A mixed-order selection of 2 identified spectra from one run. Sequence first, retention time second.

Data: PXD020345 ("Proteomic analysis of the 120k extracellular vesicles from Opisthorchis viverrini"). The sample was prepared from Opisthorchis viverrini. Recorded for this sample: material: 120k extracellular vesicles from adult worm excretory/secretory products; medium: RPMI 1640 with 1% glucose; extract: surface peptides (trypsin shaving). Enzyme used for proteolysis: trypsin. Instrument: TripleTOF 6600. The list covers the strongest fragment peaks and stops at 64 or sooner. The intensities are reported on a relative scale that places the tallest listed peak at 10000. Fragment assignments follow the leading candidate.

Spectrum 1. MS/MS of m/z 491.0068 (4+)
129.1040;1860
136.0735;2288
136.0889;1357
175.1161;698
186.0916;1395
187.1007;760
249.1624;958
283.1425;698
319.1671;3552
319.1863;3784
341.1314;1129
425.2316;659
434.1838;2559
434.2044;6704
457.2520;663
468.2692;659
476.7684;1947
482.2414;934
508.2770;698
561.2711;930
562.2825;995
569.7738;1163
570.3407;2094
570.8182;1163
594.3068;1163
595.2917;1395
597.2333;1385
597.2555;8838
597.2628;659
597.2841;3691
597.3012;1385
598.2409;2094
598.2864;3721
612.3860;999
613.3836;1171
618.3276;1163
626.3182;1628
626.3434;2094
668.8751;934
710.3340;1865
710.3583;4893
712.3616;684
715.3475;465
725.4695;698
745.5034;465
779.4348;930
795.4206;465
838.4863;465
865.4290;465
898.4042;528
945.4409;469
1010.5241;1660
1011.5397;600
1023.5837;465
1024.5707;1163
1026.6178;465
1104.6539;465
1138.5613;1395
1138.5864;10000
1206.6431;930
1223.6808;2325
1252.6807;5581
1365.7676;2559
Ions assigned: Y immonium = 136.0735 | y1 = 175.1161 | int NAP = 283.1425 | y3 = 319.1671 | y4 = 434.2044 | b9++ = 476.7684 | y10++ = 562.2825 | y5 = 597.2628 | b6 = 612.3860 | b12++ = 626.3434 | y6 = 710.3583 | b8 = 838.4863 | b16++ = 865.4290 | b10 = 1023.5837 | b11 = 1138.5864
Top candidate: KLKGNAPENADILYDSGR
Posterior probability: 99%
Recorded at 21.0 min

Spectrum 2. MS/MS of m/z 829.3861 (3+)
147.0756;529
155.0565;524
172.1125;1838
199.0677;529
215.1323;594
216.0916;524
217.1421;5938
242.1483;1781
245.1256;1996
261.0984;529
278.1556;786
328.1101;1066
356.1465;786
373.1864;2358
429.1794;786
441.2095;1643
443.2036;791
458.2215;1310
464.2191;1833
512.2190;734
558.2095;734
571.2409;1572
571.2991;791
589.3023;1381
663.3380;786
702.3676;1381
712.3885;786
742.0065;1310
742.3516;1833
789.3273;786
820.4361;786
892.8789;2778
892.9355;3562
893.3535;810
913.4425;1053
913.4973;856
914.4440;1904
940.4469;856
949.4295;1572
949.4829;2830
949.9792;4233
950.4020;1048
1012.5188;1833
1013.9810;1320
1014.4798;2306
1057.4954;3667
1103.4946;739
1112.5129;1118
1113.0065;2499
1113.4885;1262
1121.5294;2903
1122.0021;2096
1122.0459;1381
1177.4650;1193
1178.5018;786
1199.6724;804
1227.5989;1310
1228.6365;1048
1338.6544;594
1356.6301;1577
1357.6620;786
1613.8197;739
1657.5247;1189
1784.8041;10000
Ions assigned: y2 = 278.1556 | b3 = 373.1864 | int PEAM = 429.1794 | b4-NH3 = 443.2036 | int IQSE = 458.2215 | y4 = 464.2191 | y6 = 663.3380 | y8 = 913.4425 | y18-H2O++ = 940.4469 | y9 = 1012.5188 | y19++ = 1013.9810 | y19++ isotope = 1014.4798 | y20++ = 1057.4954 | b10-H2O = 1112.5129 | y21-NH3++ = 1113.0065 | b10-NH3 = 1113.4885 | y21++ = 1121.5294 | y12 = 1227.5989 | y13-H2O = 1338.6544 | y13 = 1356.6301 | y17 = 1784.8041
Top candidate: MIQSELPEAMEGSAVSYAKDAMK
Posterior probability: 99%
Recorded at 34.3 min